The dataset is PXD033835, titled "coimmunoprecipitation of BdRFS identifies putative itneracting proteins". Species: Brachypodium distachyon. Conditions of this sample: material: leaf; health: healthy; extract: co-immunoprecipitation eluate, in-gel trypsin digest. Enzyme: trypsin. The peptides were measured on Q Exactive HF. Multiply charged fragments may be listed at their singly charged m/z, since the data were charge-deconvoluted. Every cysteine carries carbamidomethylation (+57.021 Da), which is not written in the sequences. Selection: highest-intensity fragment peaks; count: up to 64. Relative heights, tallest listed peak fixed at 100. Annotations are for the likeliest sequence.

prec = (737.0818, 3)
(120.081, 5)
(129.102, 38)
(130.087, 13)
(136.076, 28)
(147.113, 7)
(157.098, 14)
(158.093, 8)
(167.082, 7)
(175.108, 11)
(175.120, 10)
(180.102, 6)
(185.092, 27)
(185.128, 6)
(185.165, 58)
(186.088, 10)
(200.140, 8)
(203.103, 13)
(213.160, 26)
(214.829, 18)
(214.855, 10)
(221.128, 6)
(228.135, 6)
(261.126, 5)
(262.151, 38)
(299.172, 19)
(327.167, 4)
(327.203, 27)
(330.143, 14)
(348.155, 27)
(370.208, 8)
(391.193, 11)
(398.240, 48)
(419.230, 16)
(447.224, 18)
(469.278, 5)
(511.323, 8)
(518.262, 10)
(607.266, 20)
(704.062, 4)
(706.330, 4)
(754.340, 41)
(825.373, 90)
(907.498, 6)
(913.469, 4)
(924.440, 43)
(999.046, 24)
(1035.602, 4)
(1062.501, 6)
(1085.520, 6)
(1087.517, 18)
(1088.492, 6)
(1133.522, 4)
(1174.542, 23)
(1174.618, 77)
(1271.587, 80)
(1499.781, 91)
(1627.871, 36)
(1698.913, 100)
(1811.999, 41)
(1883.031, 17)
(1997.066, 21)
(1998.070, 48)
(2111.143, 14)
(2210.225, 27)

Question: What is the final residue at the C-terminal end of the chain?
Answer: Arginine, i.e. R.

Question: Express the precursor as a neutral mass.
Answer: 2208.224 Da, which is the difference m/z − 1.00728 multiplied by 3.

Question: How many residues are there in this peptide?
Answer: 21 residues.

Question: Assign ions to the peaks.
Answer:
ion	m/z
y1-NH3	158.093
y1	175.120
int(AL)	185.128
a2	185.165
int(NA)	186.088
int(AK)	200.140
b2	213.160
int(IN)	228.135
y2	262.151
int(INA)	299.172
b3	327.203
int(NALA)	370.208
y3	391.193
b4	398.240
b5	511.323
y20^3	704.062
y19^2	999.046
y11	1174.618
y14	1499.781
y15	1627.871
y16	1698.913
y17	1811.999
y18	1883.031
y19	1997.066
y19 13C	1998.070

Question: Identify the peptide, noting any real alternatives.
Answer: VINALAKPIDGRGEIIASESR (99%)